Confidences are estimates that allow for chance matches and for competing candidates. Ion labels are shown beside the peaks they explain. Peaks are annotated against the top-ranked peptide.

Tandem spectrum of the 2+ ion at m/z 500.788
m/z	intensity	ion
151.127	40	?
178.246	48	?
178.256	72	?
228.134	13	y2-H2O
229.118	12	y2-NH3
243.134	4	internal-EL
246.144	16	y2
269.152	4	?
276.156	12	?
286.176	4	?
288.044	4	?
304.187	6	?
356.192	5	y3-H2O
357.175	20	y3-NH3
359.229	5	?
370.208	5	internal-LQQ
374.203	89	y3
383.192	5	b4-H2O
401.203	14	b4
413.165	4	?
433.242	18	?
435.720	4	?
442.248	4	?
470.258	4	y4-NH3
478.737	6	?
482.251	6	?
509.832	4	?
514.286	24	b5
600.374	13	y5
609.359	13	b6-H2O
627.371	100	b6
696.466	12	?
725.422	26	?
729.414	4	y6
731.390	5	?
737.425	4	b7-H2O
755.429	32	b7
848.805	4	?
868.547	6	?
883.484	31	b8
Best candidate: ALSELLQQV (confident, 99%)
PTMs: none; Monoisotopic mass: 999.5601 Da; Intensity explained: 58%; Bond coverage: 6 of 8; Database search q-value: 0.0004; Protein match: Unhealthy ribosome biogenesis protein 2 homolog (URB2, Q14146); Position in protein: 1083-1091; Protein's organism: Homo sapiens; Precursor neutral mass: 999.561 Da

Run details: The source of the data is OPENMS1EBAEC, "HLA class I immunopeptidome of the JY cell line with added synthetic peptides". This one is from Homo sapiens. Conditions of this sample: strain: JY cell line. A protease was not used on the sample before the peptides were measured. Fragmentation = CID.